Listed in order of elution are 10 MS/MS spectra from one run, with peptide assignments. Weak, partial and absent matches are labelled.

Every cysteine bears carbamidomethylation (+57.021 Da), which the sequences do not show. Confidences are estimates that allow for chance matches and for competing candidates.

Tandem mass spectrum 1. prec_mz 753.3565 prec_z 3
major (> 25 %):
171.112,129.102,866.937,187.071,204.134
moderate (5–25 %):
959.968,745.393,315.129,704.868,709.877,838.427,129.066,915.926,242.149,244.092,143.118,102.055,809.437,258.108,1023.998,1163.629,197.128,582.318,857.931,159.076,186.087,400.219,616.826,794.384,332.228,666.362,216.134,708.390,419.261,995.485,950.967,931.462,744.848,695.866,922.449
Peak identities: 204.134 (y2), 332.228 (y3), 419.261 (y4), 708.390 (y7), 809.437 (y8), 1163.629 (y11), 582.318 (y11^2), 794.384 (y15^2), 915.926 (y18^2), 171.112 (b2), 242.149 (b3), 129.102 (y1-H2O), 616.826 (y12-H3PO4^2), 666.362 (y13-H3PO4^2), 709.877 (y14-H3PO4^2), 745.393 (y15-H3PO4^2), 838.427 (y17-H3PO4^2), 866.937 (y18-H3PO4^2), 931.462 (y19-H3PO4^2), 959.968 (y20-H3PO4^2), 995.485 (y21-H3PO4^2), 1023.998 (y22-H3PO4^2), 143.118 (a2), 129.066 (internal-GA), 159.076 (internal-AS), 186.087 (internal-GAG), 187.071 (internal-GE), 216.134 (internal-SK), 244.092 (internal-GEG), 258.108 (internal-AGE), 315.129 (internal-GAGE), 102.055 (immonium E)
ID: LGAGEGGEASVS[Phospho]PEKTSTTSKGK, 99%
Elemental formula: C89H153N26O40P
Precursor error: +0.1 ppm
Share of listed intensity explained: 88%
Source protein: Treacle protein (TCOF1, Q13428)
Order not shown by the fragments: L1-G2, G4-E5, G6-E8, A9-S12, P13-K15, S17-T19, G22-K23

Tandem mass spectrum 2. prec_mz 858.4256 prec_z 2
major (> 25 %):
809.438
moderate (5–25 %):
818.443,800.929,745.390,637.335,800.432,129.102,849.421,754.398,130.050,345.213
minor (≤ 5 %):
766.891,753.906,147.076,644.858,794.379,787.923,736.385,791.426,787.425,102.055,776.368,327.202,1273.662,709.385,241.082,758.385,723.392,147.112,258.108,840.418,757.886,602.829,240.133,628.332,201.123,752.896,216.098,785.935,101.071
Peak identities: 147.112 (y1), 345.213 (y3), 201.123 (b2), 602.829 (b10^2), 129.102 (y1-H2O), 327.202 (y3-H2O), 644.858 (y11-H3PO4^2), 709.385 (y12-H3PO4^2), 752.896 (y13-H3PO4^2), 1273.662 (b11-H3PO4), 637.335 (b11-H3PO4^2), 736.385 (b13-H3PO4^2), 776.368 (b13-H2O^2), 809.438 (parent-H3PO4^2), 849.421 (parent-H2O^2), 216.098 (internal-SQ), 101.071 (immonium Q), 102.055 (immonium E)
ID: LSESQLSFRRS[Phospho]PTK, 85% or anything else, 15%
Elemental formula: C70H119N22O26P
Precursor error: -2.2 ppm
Share of listed intensity explained: 57%
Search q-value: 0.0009
Source protein: RNA-binding protein 14 (RBM14, Q96PK6)
Order not shown by the fragments: L1-S2, E3-R10, P12-T13

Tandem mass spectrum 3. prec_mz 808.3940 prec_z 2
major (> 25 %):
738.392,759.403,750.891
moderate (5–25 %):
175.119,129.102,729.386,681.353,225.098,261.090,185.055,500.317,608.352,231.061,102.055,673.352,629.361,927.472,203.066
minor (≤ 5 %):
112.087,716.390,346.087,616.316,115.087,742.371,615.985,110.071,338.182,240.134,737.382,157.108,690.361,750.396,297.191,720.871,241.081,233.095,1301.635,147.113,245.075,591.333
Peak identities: 175.119 (y1), 591.333 (y4), 261.090 (b2), 157.108 (y1-H2O), 629.361 (y10-H3PO4^2), 927.472 (b8-H3PO4), 233.095 (a2), 759.403 (parent-H3PO4^2), 102.055 (immonium E), 112.087 (immonium R-NH3)
ID: MEITIRNS[Phospho]PYRR, 80% or MEIT[Phospho]IRNSPYRR, 10%

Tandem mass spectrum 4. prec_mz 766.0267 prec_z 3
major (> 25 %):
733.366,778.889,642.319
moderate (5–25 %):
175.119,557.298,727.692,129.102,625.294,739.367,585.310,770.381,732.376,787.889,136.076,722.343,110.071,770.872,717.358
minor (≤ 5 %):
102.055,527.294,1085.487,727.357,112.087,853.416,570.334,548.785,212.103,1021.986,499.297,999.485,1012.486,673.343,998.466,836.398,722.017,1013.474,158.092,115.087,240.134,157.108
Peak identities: 175.119 (y1), 585.310 (y5), 732.376 (y6), 557.298 (y9^2), 527.294 (b4), 642.319 (b5), 739.367 (b6), 853.416 (b7), 157.108 (y1-H2O), 158.092 (y1-NH3), 548.785 (y9-NH3^2), 673.343 (y11-H3PO4^2), 778.889 (y13-H3PO4^2), 625.294 (b5-NH3), 998.466 (b8-H2O), 1012.486 (b17-H3PO4^2), 499.297 (a4), 733.366 (parent-H3PO4^3), 212.103 (internal-PN), 102.055 (immonium E), 112.087 (immonium R-NH3), 136.076 (immonium Y)
ID: RLQEDPNYS[Phospho]PQRFPNAQR, 90%
Elemental formula: C95H147N32O33P
Precursor error: +1.6 ppm
Share of listed intensity explained: 77%
Source protein: Large proline-rich protein BAG6 (BAG6, P46379)
Order not shown by the fragments: R1-E4, Y8-S9, P10-R12, P14-Q17

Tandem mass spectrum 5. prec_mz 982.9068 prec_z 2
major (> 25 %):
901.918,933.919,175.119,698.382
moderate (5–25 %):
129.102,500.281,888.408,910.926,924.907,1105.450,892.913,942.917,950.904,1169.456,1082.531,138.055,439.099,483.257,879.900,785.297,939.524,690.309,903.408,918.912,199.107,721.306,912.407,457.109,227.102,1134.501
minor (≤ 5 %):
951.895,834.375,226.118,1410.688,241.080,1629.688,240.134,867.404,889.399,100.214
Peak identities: 175.119 (y1), 500.281 (y4), 698.382 (y6), 785.297 (b6), 483.257 (y4-NH3), 1082.531 (y10-H3PO4), 721.306 (b6-CH4SO), 1169.456 (b10-H3PO4), 933.919 (parent-H3PO4^2), 950.904 (parent-CH4SO^2)
ID: M[Oxidation]SCFSRPSMS[Phospho]PTPLDR, 80% or M[Oxidation]SCFSRPS[Phospho]MSPTPLDR, 5%
Source protein: Serine/arginine repetitive matrix protein 2 (SRRM2, Q9UQ35)

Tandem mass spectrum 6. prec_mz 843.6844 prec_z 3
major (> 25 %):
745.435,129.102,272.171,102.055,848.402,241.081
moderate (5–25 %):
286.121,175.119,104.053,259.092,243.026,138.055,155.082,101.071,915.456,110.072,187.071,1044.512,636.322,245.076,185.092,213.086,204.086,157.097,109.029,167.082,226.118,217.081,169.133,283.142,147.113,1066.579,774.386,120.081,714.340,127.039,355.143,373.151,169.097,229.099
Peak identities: 175.119 (y1), 272.171 (y2), 229.099 (b2), 286.121 (b3), 283.142 (y5-H3PO4^2), 636.322 (y6-H3PO4), 848.402 (y8-H3PO4), 1044.512 (y10-H3PO4), 373.151 (internal-PGMS), 104.053 (immonium M), 110.072 (immonium H)
ID: MPGMSPANPSLHS[Phospho]PVPDASHS[Phospho]PR, 65% or MPGMS[Phospho]PANPSLHSPVPDASHS[Phospho]PR, 10% or MPGMSPANPSLHS[Phospho]PVPDAS[Phospho]HSPR, 5% or MPGMSPANPS[Phospho]LHSPVPDASHS[Phospho]PR, 5%
Source protein: Mediator of RNA polymerase II transcription subunit 14 (MED14, O60244)

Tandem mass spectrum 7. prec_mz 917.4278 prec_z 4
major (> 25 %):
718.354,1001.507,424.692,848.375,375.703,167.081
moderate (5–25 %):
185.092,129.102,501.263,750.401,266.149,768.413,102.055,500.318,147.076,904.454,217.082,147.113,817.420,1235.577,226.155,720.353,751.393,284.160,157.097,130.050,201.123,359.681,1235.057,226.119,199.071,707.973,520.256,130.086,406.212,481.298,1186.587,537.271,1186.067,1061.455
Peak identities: 147.113 (y1), 406.212 (y4), 520.256 (y5), 718.354 (y7), 359.681 (y7^2), 817.420 (y8), 904.454 (y9), 1001.507 (y10), 848.375 (b7), 424.692 (b7^2), 537.271 (b9^2), 129.102 (y1-H2O), 130.086 (y1-NH3), 201.123 (y2-NH3), 481.298 (b4-H3PO4), 750.401 (b7-H3PO4), 375.703 (b7-H3PO4^2), 157.097 (internal-PS-CO), 167.081 (internal-PS-H2O), 185.092 (internal-PS), 199.071 (internal-SE-H2O), 217.082 (internal-SE), 226.155 (internal-PK), 266.149 (internal-VPS-H2O), 284.160 (internal-VPS), 102.055 (immonium E)
ID: RRVS[Phospho]GPDPKPGSNCS[Phospho]PAQSVLSEVPSVPTNGMAK, 55% or RRVS[Phospho]GPDPKPGS[Phospho]NCSPAQSVLSEVPSVPTNGMAK, 15% or RRVS[Phospho]GPDPKPGSNCSPAQS[Phospho]VLSEVPSVPTNGMAK, 10% or RRVS[Phospho]GPDPKPGSNCSPAQSVLS[Phospho]EVPSVPTNGMAK, 10%
Source protein: Ubiquitin-like modifier-activating enzyme 1 (UBA1, P22314)

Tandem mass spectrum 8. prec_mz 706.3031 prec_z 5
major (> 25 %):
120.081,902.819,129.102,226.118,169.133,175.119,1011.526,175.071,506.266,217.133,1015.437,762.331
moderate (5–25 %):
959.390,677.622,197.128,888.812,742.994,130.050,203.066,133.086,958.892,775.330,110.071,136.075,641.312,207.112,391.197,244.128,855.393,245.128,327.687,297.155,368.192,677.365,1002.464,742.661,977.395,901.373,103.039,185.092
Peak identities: 175.119 (y1), 775.330 (y19^3), 203.066 (b2), 977.395 (b9), 762.331 (y13-H3PO4^2), 901.373 (y15-H3PO4^2), 958.892 (y16-H3PO4^2), 1015.437 (y17-H3PO4^2), 959.390 (b9-H2O), 175.071 (a2), 110.071 (immonium H), 120.081 (immonium F), 136.075 (immonium Y)
ID: DSFDDRGPSLNPVLDYDHGSRSQES[Phospho]GYYDR, 65% or DSFDDRGPSLNPVLDYDHGSRS[Phospho]QESGYYDR, 15% or DSFDDRGPSLNPVLDYDHGS[Phospho]RSQESGYYDR, 10%
Source protein: Matrin-3 (MATR3, P43243)

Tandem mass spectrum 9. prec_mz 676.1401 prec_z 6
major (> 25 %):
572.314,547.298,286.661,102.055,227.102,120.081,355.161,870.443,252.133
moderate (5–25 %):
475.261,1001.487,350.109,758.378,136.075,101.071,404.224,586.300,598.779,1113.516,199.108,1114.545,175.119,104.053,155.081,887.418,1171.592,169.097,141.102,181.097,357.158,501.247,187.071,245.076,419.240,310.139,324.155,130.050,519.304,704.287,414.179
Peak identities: 175.119 (y1), 404.224 (y3), 475.261 (y4), 572.314 (y5), 286.661 (y5^2), 758.378 (y7), 887.418 (y8), 1113.516 (y10), 419.240 (b3), 598.779 (y11-H3PO4^2), 141.102 (internal-PA-CO), 155.081 (internal-GP), 169.097 (internal-PA), 187.071 (internal-EG), 199.108 (internal-EP-CO), 227.102 (internal-EP), 245.076 (internal-DE), 324.155 (internal-EPP), 350.109 (internal-PAT[Phospho]), 355.161 (internal-PEQ), 704.287 (internal-PEQFSD), 101.071 (immonium Q), 102.055 (immonium E), 104.053 (immonium M), 120.081 (immonium F), 136.075 (immonium Y)
ID: RYVEPPEM[Oxidation]IGPMLPEQFSDEVEPAT[Phospho]PEEGEPATQR, 45% or RYVEPPEMIGPM[Oxidation]LPEQFSDEVEPAT[Phospho]PEEGEPATQR, 40% or anything else, 15%
Source protein: G antigen 10 (GAGE10, A6NGK3)

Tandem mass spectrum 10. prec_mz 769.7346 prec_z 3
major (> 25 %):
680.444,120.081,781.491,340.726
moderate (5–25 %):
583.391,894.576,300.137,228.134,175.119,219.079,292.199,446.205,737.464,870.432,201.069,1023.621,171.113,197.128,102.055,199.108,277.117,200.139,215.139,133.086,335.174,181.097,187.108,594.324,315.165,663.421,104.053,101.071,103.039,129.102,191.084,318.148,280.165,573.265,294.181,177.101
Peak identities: 175.119 (y1), 583.391 (y5), 292.199 (y5^2), 680.444 (y6), 340.726 (y6^2), 781.491 (y7), 894.576 (y8), 1023.621 (y9), 219.079 (b2), 318.148 (b3), 446.205 (b4), 663.421 (y6-NH3), 201.069 (b2-H2O), 300.137 (b3-H2O), 191.084 (a2), 171.113 (internal-LG), 181.097 (internal-PT-H2O), 187.108 (internal-SV), 197.128 (internal-PV), 199.108 (internal-PT), 200.139 (internal-VQ-CO), 215.139 (internal-IT), 228.134 (internal-VQ), 277.117 (internal-FE), 294.181 (internal-PPV), 315.165 (internal-SVQ), 101.071 (immonium Q), 102.055 (immonium E), 104.053 (immonium M), 120.081 (immonium F)
ID: MSVQPTVS[Phospho]LGGFEITPPVVLR, 65% or MSVQPT[Phospho]VSLGGFEITPPVVLR, 25%
Source protein: Nucleophosmin (NPM1, P06748)

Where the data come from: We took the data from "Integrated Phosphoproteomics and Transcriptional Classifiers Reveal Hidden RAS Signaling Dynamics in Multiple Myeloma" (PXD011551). The sample originates from Homo sapiens. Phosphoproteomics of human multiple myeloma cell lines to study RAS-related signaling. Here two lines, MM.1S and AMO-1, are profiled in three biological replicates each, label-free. Experimental condition: health: multiple myeloma; strain: AMO-1; extract: phosphopeptide enrichment (Fe3+-IMAC). The digest was prepared with trypsin. Acquisition: HCD on Q Exactive Plus.